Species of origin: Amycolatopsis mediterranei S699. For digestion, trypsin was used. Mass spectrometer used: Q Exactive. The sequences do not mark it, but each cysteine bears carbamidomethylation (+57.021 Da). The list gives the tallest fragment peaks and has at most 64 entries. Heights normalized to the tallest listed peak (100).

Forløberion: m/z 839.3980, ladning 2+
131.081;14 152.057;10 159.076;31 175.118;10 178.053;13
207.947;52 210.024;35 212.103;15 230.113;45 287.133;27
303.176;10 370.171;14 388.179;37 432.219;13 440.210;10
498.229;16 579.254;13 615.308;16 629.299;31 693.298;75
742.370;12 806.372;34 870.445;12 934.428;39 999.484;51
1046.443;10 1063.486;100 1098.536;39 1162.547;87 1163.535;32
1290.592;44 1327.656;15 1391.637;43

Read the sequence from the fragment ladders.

The precursor m/z of 839.3980 at charge 2+ translates to a neutral mass of 1676.781 Da.

From a start of water plus a proton (19.018), the y ions read from the C-terminal end:
y1 175.118: +156.100 = R
y2 303.176: +128.058 = Q
y3 432.219: +129.043 = E
y4 579.254: +147.035 = M(+15.99)
y5 693.298: +114.044 = N
y6 806.372: +113.074 = L/I
y7 934.428: +128.056 = Q
y8 1063.486: +129.058 = E
y9 1162.547: +99.061 = V
y10 1290.592: +128.045 = Q
y11 1391.637: +101.045 = T
How far from the last y ion to MH+? 286.15 = a stretch of undetermined residues

b series | from N-terminus | start H+ (1.007):
b2 159.076: +158.069 = perhaps A + S, or G + T (order unknown)
b3 287.133: +128.057 = Q
b4 388.179: +101.046 = T
b6 615.308: +227.129 = perhaps A + R, or L/I + N, or Q + V (order unknown)

Partial sequence: <gap 158.069>QTQVEQLNM(+15.99)EQR. L = Leu or Ile.

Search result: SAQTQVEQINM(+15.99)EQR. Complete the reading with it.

158.069 = SA (calculated 158.069)
Peptide mass: 1676.779 Da (calculated).

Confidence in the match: 99%
Assignments: 1063.486: y8+; 1162.547: y9+; 693.298: y5+; 999.484: y8-CH4SO+; 230.113: int. QT; 1290.592: y10+; 1391.637: y11+; 934.428: y7+; 388.179: b4+; 806.372: y6+; 629.299: y5-CH4SO+; 159.076: b2+; 287.133: b3+; 498.229: b5-H2O+; 615.308: b6+; 212.103: int. QT-H2O; 1327.656: y11-CH4SO+; 131.081: a2+; 370.171: b4-H2O+; 579.254: y4+; 432.219: y3+; 175.118: y1+; 303.176: y2+; 1046.443: y8-NH3+